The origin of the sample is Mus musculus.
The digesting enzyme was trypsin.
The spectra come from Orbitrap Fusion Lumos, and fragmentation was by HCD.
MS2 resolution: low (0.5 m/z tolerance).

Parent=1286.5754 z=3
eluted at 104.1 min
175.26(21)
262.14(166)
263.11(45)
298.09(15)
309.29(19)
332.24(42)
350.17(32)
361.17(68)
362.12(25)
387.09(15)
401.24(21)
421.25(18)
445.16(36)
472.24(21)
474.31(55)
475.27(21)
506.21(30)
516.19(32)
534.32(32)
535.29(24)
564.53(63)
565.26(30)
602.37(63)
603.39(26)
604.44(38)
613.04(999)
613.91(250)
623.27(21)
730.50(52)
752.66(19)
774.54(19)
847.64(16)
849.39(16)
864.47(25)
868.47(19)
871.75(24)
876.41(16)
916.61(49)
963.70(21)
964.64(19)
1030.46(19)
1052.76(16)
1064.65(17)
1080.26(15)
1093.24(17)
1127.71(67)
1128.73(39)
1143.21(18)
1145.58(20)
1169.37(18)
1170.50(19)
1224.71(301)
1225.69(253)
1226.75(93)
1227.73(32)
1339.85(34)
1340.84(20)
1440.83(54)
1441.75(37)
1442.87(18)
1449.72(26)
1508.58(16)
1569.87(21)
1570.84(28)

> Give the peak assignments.
175.26: y1
262.14: y2
332.24: b3-H2O
350.17: b3
361.17: y3
474.31: y4
475.27: y4 M+1
534.32: b5
564.53: y9^2
602.37: y5
603.39: y5 M+1
613.04: y10^2
730.50: y6
916.61: y7
1127.71: y9
1128.73: y9 M+1
1224.71: y10
1225.69: y10 M+1
1339.85: y11
1340.84: y11 M+1
1440.83: y12
1441.75: y12 M+1
1569.87: y13

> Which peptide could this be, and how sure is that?
* FDSIAFGESQSEDEQFENDLETDPPNWQQLVSR | 99%

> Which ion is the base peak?
The identity of the m/z 613.04 peak is y10^2: the last 10 residues (PPNWQQLVSR), charge 2+.

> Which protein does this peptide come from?
Rho guanine nucleotide exchange factor 12 (Arhgef12, Q8R4H2), residues 743 to 775.